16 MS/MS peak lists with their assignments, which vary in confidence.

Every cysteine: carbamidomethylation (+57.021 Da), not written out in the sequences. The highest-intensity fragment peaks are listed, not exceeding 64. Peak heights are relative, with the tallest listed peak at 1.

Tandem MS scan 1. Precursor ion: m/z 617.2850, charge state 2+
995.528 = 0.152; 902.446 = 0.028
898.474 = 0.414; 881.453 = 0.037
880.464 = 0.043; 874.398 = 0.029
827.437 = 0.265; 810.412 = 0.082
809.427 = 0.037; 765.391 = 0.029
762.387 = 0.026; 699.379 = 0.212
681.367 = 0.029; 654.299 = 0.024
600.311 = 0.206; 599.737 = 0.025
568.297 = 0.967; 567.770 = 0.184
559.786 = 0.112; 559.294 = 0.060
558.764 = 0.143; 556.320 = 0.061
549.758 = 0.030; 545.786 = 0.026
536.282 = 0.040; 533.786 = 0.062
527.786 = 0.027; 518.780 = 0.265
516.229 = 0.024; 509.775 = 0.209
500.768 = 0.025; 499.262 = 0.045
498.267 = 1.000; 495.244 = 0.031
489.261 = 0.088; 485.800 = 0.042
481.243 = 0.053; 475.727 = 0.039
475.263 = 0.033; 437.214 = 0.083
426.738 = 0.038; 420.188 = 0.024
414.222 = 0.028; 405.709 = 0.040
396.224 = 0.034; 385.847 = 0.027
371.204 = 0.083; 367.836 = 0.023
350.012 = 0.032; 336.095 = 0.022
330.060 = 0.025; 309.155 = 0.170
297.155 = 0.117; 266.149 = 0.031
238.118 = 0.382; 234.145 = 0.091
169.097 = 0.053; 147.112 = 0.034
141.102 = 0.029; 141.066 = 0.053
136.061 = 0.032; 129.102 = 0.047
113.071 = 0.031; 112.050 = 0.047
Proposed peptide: S[+79.9663]APAQVTQHSK (0.99)
Identified fragments:
129.102,y1-H2O
141.066,b2-H3PO4
141.102,int(AP-CO)
147.112,y1
169.097,int(AP)
234.145,y2
238.118,b3-H3PO4
297.155,int(PAQ)
309.155,b4-H3PO4
336.095,b3
371.204,y3
396.224,int(PAQV)
405.709,y7-NH3++
414.222,y7++
437.214,b5-H3PO4
489.261,y9-H2O++
495.244,b10-H3PO4++
498.267,y9++
499.262,y4
533.786,y10++
536.282,b6-H3PO4
568.297,prec-H3PO4++
600.311,y5
681.367,y6-H2O
699.379,y6
765.391,b8-H3PO4
809.427,y7-H2O
810.412,y7-NH3
827.437,y7
880.464,y8-H2O
881.453,y8-NH3
898.474,y8
902.446,b9-H3PO4
995.528,y9

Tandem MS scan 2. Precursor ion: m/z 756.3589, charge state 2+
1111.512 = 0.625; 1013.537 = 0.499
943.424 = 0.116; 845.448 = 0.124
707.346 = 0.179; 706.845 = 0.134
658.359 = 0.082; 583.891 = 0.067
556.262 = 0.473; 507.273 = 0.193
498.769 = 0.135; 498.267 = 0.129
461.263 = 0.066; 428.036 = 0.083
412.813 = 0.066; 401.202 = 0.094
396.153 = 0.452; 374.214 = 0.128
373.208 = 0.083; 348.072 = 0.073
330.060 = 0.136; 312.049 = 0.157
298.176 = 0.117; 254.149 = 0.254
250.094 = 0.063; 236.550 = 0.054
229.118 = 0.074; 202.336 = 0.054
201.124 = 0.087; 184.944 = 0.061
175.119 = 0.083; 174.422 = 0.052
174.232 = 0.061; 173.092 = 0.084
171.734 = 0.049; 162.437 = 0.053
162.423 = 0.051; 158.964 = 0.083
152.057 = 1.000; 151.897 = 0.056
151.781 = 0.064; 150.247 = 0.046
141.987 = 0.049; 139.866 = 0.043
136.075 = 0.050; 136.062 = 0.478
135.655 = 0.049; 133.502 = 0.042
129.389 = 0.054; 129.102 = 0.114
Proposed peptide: no confident match

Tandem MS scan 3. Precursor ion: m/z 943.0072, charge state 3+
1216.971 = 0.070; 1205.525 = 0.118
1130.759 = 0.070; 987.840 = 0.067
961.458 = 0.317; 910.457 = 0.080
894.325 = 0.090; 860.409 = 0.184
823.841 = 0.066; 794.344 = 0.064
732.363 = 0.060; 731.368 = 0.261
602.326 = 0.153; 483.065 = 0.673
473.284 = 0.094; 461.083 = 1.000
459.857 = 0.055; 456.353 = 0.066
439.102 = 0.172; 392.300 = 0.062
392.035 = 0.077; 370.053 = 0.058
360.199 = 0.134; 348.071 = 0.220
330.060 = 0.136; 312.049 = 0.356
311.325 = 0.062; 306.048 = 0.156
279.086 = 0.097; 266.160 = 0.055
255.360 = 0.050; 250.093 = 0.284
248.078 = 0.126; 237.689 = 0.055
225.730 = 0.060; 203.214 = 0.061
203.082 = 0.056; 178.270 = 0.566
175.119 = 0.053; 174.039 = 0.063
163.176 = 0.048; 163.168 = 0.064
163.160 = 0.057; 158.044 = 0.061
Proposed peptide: none found

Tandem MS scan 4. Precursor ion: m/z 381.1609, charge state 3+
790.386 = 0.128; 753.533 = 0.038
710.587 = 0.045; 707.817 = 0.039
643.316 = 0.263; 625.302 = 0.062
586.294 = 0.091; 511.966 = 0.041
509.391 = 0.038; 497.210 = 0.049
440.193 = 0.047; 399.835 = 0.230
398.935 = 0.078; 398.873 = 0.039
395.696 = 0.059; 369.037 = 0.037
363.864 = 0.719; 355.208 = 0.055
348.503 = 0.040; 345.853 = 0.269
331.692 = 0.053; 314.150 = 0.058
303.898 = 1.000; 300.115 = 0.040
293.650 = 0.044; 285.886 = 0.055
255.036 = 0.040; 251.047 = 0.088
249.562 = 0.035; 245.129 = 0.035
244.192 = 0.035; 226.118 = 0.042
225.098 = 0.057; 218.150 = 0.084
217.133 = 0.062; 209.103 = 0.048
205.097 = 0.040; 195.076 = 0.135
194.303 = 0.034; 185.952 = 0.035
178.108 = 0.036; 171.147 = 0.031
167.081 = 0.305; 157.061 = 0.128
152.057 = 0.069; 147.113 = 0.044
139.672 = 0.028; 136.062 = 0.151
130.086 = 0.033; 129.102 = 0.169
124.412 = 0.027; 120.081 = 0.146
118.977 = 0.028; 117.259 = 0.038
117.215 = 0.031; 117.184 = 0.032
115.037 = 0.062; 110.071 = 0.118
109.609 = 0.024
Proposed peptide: SS[+79.9663]PFGGSSHAK (0.60); or S[+79.9663]SPFGGSSHAK (0.40)
Identified fragments (best match):
110.071,immonium H
120.081,immonium F
129.102,y1-H2O
130.086,y1-NH3
147.113,y1
157.061,b2-H3PO4
178.108,y3++
218.150,y2
255.036,b2
293.650,y6++
348.503,prec-H3PO4+++
355.208,y3
395.696,y8++
586.294,y6
625.302,y7-H2O
643.316,y7
790.386,y8

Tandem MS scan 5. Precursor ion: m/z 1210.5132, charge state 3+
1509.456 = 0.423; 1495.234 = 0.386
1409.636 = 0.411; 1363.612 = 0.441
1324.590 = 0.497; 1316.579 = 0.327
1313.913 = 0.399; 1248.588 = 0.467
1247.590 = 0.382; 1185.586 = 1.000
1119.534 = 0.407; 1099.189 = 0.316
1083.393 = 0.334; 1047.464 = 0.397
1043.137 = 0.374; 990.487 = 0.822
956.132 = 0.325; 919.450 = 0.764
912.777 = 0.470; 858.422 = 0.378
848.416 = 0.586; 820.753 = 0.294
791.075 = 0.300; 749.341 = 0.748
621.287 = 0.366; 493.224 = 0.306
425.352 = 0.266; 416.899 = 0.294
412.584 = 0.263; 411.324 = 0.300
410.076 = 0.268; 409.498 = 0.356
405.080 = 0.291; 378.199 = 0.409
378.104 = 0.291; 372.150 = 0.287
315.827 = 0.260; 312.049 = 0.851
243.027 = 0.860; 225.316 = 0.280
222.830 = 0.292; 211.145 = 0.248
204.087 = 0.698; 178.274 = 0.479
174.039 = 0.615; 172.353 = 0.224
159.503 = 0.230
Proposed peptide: no confident match

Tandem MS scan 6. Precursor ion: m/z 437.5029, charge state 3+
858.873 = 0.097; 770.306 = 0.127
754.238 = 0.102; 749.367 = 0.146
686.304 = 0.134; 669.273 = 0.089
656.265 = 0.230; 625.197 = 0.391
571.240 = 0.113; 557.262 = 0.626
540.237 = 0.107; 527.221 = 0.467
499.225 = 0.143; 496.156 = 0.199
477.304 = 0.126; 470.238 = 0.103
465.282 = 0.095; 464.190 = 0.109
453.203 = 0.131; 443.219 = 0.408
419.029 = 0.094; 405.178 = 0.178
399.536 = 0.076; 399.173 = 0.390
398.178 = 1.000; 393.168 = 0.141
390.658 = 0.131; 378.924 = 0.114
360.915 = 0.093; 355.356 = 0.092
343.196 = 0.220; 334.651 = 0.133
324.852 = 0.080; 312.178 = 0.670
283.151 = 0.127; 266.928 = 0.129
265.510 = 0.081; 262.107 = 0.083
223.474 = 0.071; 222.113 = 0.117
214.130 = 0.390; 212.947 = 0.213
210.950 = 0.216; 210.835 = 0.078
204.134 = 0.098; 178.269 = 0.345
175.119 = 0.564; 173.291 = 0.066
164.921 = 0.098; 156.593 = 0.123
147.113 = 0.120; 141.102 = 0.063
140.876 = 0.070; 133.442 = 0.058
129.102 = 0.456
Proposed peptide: RGS[+79.9663]DEENMHR (0.99)
Identified fragments:
156.593,y2++
175.119,y1
214.130,b2
222.113,y3++
283.151,b3-H3PO4
312.178,y2
334.651,y5-H2O++
398.178,b4-H3PO4
399.173,y6-H2O++
443.219,y3
496.156,b4
527.221,b5-H3PO4
540.237,y4-NH3
557.262,y4
625.197,b5
656.265,b6-H3PO4
669.273,y5-NH3
686.304,y5
754.238,b6
770.306,b7-H3PO4

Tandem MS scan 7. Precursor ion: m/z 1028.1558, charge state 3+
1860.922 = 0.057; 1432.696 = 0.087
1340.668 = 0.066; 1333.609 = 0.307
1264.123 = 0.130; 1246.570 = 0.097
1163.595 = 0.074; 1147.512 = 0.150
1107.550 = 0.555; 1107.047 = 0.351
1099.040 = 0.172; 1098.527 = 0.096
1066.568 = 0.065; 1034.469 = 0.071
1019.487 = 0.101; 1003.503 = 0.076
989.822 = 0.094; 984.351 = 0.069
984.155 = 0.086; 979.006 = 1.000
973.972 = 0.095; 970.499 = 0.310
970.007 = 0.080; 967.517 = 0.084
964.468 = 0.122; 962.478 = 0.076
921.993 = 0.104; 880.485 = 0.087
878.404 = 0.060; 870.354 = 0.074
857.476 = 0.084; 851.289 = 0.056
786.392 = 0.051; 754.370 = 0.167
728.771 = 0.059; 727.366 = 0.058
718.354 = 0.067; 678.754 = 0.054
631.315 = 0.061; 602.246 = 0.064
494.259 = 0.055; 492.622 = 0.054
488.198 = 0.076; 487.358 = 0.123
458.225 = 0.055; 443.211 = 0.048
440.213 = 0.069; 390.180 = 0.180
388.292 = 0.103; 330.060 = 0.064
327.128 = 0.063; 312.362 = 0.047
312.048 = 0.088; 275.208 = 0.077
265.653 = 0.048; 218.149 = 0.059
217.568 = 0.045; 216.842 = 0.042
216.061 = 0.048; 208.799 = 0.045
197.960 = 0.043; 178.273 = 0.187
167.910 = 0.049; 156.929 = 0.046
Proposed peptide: unassigned

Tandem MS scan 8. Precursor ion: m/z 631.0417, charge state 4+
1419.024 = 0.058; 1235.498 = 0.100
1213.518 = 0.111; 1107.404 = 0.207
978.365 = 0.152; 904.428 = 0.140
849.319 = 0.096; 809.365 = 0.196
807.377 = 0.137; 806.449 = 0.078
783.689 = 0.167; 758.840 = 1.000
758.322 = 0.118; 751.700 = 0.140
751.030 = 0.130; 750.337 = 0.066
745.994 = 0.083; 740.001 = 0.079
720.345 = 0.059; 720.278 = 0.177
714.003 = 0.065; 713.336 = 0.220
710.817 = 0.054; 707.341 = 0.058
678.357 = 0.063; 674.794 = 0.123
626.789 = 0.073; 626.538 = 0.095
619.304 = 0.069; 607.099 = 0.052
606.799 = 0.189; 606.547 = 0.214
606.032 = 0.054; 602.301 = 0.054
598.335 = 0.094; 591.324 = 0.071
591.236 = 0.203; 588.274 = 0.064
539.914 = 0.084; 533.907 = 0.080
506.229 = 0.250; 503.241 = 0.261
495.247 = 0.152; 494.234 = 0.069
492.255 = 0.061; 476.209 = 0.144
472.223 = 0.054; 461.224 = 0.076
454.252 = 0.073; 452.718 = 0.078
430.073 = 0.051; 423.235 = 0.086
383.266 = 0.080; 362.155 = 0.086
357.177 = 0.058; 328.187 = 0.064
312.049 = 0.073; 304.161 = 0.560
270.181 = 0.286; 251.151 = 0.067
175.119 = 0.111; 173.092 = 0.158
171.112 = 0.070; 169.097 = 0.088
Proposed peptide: TALHS[+79.9663]VSKTPAIKEEEEDGDER (0.80); or TALHSVS[+79.9663]KTPAIKEEEEDGDER (0.15)
Identified fragments (best match):
169.097,int(PA)
173.092,b2
175.119,y1
251.151,int(LH)
304.161,y2
423.235,b4
452.718,b8++
454.252,b9-H3PO4++
476.209,y4
492.255,b5-H3PO4
494.234,b9-H2O++
503.241,b9++
506.229,y13+++
539.914,y14+++
591.236,y5
591.324,b6-H3PO4
606.547,prec-H3PO4++++
606.799,prec-H3PO4++++ isotope
626.538,prec-H2O++++
626.789,prec-NH3++++
674.794,y11++
678.357,b7-H3PO4
720.278,y6
740.001,b20+++
745.994,y19+++
758.322,b7-H2O
758.840,y13++
783.689,y20+++
806.449,b8-H3PO4
807.377,y21+++
809.365,y14++
849.319,y7
904.428,b8
978.365,y8
1107.404,y9
1235.498,y10

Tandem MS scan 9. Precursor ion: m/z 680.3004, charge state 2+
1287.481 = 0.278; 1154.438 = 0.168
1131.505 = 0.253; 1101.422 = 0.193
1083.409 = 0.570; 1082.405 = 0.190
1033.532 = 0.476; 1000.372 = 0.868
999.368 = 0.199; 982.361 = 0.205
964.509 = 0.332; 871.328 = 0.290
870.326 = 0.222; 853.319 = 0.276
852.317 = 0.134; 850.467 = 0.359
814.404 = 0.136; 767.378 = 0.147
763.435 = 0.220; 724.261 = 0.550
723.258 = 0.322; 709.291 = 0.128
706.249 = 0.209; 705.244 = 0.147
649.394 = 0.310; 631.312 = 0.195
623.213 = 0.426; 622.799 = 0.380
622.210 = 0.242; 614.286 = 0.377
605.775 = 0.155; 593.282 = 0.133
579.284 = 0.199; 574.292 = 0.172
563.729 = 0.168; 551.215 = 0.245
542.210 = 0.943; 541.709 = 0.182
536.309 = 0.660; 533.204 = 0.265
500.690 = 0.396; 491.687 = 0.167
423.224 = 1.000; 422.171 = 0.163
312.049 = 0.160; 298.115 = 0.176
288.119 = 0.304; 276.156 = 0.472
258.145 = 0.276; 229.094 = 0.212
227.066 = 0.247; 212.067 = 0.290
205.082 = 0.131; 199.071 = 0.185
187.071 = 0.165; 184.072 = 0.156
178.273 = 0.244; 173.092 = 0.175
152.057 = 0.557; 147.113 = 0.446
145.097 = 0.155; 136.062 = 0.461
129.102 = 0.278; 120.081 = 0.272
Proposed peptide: NNS[+79.9663]NSNLLFEK (0.99)
Identified fragments:
120.081,immonium F
129.102,y1-H2O
147.113,y1
212.067,b2-NH3
229.094,b2
258.145,y2-H2O
276.156,y2
298.115,b3-H3PO4
423.224,y3
536.309,y4
574.292,y10-H3PO4++
631.312,prec-H3PO4++
649.394,y5
763.435,y6
850.467,y7
964.509,y8
1033.532,y9-H3PO4
1131.505,y9

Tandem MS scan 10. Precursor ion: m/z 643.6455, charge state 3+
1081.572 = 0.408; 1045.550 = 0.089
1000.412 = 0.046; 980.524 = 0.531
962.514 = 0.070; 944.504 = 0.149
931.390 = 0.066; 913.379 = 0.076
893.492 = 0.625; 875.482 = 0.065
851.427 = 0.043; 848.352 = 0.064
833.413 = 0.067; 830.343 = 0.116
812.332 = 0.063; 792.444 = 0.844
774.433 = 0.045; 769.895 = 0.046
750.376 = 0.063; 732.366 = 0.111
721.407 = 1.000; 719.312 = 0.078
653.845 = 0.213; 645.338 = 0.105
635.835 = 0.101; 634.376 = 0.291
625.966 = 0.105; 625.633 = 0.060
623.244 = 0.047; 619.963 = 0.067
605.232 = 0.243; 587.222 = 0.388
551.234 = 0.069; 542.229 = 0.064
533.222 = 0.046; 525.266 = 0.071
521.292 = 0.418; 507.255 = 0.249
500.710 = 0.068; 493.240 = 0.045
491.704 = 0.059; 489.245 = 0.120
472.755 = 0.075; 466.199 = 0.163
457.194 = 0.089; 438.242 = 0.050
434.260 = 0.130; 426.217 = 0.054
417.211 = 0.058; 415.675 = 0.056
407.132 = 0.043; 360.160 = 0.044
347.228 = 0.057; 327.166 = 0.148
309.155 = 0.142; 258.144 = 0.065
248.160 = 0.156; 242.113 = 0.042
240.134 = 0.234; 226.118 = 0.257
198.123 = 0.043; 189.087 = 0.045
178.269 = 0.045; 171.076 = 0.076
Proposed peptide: EKS[+79.9663]PTPQTSTASLSSVTK (0.95)
Identified fragments:
171.076,int(TS-H2O)
189.087,int(TS)
198.123,int(PQ-CO)
226.118,int(PQ)
240.134,b2-H2O
248.160,y2
258.144,b2
327.166,b3-H3PO4
347.228,y3
407.132,b3-H2O
415.675,b7-H2O++
426.217,b8-H3PO4++
434.260,y4
438.242,y9-H2O++
466.199,b8-H2O++
521.292,y5
525.266,b5-H3PO4
605.232,b5-H2O
623.244,b5
634.376,y6
653.845,y13++
721.407,y7
750.376,b7-H3PO4
774.433,y8-H2O
792.444,y8
830.343,b7-H2O
848.352,b7
851.427,b8-H3PO4
875.482,y9-H2O
893.492,y9
931.390,b8-H2O
962.514,y10-H2O
980.524,y10
1081.572,y11

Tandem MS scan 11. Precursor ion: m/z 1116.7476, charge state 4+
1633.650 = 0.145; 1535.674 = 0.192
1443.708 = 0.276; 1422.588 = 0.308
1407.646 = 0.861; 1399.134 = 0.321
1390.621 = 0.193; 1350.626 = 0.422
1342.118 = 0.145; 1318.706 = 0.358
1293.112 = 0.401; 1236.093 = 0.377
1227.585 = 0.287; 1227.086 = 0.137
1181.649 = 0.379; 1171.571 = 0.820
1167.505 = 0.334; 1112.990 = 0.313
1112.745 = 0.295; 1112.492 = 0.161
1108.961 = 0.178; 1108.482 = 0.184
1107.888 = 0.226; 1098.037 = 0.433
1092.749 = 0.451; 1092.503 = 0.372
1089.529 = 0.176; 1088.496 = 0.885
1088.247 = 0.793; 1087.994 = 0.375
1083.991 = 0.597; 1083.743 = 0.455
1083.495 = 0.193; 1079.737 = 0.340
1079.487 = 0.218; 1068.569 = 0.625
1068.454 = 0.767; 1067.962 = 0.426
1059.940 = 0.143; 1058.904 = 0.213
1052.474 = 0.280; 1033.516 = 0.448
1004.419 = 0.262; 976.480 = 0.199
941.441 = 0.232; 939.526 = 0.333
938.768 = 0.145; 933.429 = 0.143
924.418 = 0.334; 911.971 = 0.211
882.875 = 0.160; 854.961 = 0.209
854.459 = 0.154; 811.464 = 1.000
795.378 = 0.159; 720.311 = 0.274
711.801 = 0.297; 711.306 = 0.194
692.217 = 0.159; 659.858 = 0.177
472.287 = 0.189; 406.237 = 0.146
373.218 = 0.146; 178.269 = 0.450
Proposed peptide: QGQLHTFEQDGS[+79.9663]EINDNEFENEDFNKHIEQPIEVTPR (0.99)
Identified fragments:
373.218,y3
406.237,y7++
472.287,y4
659.858,y11++
720.311,b13-H3PO4++
795.378,b7-NH3
811.464,y7
854.459,y14++
854.961,y14++ isotope
911.971,y15++
924.418,b8-NH3
938.768,y23+++
939.526,y8
941.441,b8
1033.516,y17++
1052.474,b9-NH3
1068.569,y9
1089.529,y18-NH3++
1098.037,y18++
1112.492,prec-NH3++++
1112.745,prec-NH3++++ isotope
1112.990,prec-NH3++++ 2nd isotope
1167.505,b10-NH3
1171.571,y19++
1181.649,y10
1227.086,y20-H2O++
1227.585,y20-NH3++
1236.093,y20++
1293.112,y21++
1318.706,y11
1342.118,y22-NH3++
1350.626,y22++
1399.134,y23-NH3++
1407.646,y23++
1633.650,b14-NH3

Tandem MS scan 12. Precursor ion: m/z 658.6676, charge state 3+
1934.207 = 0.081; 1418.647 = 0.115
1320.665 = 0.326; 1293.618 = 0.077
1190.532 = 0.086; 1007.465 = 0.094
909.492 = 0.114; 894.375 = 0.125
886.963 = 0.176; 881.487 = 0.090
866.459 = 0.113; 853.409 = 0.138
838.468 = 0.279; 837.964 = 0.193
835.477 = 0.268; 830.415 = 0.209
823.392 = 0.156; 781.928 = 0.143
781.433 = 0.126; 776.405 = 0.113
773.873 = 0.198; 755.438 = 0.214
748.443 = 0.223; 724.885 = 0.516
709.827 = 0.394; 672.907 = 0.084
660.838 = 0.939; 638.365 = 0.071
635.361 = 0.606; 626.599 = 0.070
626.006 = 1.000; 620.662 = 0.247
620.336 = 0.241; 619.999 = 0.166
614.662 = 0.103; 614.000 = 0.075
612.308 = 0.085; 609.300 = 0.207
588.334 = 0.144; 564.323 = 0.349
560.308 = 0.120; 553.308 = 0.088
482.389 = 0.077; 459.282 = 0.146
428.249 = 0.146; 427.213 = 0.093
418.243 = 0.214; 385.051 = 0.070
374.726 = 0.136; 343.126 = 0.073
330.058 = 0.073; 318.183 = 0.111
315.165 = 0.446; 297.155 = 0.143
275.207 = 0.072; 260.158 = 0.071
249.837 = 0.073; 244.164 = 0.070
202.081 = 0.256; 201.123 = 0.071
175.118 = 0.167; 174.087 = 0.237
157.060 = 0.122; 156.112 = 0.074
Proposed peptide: NSLIKPMS[+79.9663]STSLANFKR (0.50); or NSLIKPMSS[+79.9663]TSLANFKR (0.40); or NSLIKPMSST[+79.9663]SLANFKR (0.10)
Identified fragments (best match):
174.087,a2
175.118,y1
201.123,int(SL)
202.081,b2
297.155,b3-H2O
315.165,b3
318.183,y5++
374.726,y6++
418.243,y7++
428.249,b4
564.323,y4
612.308,y11-H3PO4++
626.006,prec-H3PO4+++
635.361,y5
660.838,y12-H3PO4++
709.827,y12++
724.885,y13-H3PO4++
748.443,y6
773.873,y13++
781.433,y14-H3PO4++
781.928,y14-H3PO4++ isotope
830.415,y14++
835.477,y7
837.964,y15-H3PO4++
838.468,y15-H3PO4++ isotope
881.487,y16-H3PO4++
886.963,y15++
1320.665,y12-H3PO4
1418.647,y12

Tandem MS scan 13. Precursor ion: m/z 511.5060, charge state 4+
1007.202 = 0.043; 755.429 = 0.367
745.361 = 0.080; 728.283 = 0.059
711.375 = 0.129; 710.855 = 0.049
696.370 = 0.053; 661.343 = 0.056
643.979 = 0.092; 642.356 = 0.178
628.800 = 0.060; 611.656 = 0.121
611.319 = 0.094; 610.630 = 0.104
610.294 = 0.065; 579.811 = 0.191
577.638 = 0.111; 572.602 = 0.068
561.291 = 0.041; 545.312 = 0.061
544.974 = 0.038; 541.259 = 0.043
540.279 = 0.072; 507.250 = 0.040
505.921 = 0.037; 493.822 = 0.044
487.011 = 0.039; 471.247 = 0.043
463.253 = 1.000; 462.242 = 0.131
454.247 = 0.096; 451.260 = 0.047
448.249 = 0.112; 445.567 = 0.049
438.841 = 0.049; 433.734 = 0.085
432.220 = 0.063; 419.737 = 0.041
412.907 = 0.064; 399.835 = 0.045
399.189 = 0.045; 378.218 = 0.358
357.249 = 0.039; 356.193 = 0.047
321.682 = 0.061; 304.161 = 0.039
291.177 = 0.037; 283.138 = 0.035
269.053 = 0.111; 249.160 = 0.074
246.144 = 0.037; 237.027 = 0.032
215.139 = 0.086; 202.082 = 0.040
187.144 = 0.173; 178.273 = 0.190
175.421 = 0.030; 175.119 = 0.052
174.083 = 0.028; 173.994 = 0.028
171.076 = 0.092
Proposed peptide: ITIKS[+79.9663]PNKGSKS[+79.9663]PLQER (0.95)
Identified fragments:
175.119,y1
187.144,a2
215.139,b2
304.161,y2
321.682,y5++
356.193,y6-H3PO4++
432.220,y3
487.011,prec-H3PO4++++
507.250,prec-NH3++++
541.259,y9++
572.602,y14+++
610.294,y15+++
610.630,y15+++ isotope
642.356,y5
643.979,y16+++
710.855,y12++
711.375,y6-H3PO4
745.361,y13-H3PO4++

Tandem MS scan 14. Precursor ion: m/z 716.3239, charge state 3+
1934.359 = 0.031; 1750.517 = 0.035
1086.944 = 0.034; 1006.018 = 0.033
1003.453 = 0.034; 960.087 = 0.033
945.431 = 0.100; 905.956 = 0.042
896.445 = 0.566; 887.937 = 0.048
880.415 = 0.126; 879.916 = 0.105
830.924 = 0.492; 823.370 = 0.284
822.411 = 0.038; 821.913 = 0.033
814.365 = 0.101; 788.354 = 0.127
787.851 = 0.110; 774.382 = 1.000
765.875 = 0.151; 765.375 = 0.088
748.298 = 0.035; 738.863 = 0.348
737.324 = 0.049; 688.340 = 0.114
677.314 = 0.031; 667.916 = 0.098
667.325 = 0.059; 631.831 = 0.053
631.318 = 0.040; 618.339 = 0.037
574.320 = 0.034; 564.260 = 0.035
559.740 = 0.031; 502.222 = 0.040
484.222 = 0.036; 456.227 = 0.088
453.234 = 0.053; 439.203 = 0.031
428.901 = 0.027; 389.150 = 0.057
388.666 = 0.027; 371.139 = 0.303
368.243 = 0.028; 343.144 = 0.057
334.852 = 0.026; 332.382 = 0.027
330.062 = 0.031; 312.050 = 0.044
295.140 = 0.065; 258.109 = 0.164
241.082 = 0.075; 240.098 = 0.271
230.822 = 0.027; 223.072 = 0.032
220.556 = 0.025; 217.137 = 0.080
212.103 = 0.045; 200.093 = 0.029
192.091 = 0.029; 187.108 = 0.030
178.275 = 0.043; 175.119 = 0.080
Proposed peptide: EQMIATNQLDNRYS[+79.9663]VER (0.99)
Identified fragments:
175.119,y1
240.098,b2-H2O
241.082,b2-NH3
258.109,b2
371.139,b3-H2O
389.150,b3
453.234,y7-H3PO4++
484.222,b4-H2O
559.740,y8++
631.318,y10-H3PO4++
688.340,y11-H3PO4++
737.324,y11++
738.863,y12-H3PO4++
774.382,y13-H3PO4++
787.851,y12++
788.354,b7
814.365,y13-H2O++
823.370,y13++
830.924,y14-H3PO4++
879.916,y14++
880.415,y14++ isotope
896.445,y15-H3PO4++
945.431,y15++
1003.453,y7

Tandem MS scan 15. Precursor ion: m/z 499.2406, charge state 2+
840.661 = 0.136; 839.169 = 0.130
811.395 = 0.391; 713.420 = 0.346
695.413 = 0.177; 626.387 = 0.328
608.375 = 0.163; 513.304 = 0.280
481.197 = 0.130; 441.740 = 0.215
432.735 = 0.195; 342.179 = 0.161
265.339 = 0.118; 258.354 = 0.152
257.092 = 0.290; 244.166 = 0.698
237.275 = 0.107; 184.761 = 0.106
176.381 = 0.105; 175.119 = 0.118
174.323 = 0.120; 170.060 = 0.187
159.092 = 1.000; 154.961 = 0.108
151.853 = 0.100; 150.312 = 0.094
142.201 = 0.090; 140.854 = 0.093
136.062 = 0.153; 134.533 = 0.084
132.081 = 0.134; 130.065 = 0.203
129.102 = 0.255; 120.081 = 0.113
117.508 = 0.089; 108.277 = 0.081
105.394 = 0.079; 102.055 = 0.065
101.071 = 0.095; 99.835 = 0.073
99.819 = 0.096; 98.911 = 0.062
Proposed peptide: WSLS[+79.9663]SIPK (0.70); or WSLSS[+79.9663]IPK (0.30)
Identified fragments (best match):
129.102,y1-H2O
159.092,immonium W
244.166,y2
513.304,y5-H3PO4
626.387,y6-H3PO4
713.420,y7-H3PO4
811.395,y7

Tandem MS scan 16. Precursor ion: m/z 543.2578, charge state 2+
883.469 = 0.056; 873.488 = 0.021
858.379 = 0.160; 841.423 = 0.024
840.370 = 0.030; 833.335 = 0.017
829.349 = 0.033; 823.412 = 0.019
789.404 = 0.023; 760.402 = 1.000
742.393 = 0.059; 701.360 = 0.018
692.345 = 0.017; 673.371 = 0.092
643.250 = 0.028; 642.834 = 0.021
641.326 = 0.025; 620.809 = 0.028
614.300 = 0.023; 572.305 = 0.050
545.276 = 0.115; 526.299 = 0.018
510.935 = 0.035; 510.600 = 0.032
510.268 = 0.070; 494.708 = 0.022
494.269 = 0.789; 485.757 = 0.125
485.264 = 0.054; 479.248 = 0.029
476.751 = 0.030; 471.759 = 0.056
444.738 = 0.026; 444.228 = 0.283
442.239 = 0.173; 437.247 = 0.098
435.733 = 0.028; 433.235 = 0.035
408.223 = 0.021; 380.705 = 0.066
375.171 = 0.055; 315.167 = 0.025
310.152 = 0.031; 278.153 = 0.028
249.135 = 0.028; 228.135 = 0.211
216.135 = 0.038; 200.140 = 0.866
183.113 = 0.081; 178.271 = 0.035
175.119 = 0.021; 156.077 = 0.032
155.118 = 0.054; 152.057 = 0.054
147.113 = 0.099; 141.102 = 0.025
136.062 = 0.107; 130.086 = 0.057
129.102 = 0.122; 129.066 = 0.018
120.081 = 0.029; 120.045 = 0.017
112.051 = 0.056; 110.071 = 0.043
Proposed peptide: NISKT[+79.9663]PSMK (0.75); or NISKTPS[+79.9663]MK (0.25)
Identified fragments (best match):
129.102,y1-H2O
130.086,y1-NH3
147.113,y1
200.140,a2
216.135,int(SK)
228.135,b2
278.153,y2
315.167,b3
380.705,y7-H3PO4++
437.247,y8-H3PO4++
444.228,y4-H2O
494.269,prec-H3PO4++
526.299,b5-H3PO4
545.276,y5-H3PO4
643.250,y5
673.371,y6-H3PO4
760.402,y7-H3PO4
840.370,y7-H2O
841.423,b8-H3PO4
858.379,y7
873.488,y8-H3PO4

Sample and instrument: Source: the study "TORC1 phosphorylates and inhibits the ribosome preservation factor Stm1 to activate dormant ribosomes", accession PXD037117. Organisms in this study: Saccharomyces cerevisiae and Homo sapiens. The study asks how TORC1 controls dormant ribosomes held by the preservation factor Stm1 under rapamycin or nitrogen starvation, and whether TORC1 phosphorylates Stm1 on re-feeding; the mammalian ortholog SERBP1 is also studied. Measured on Orbitrap Fusion Lumos.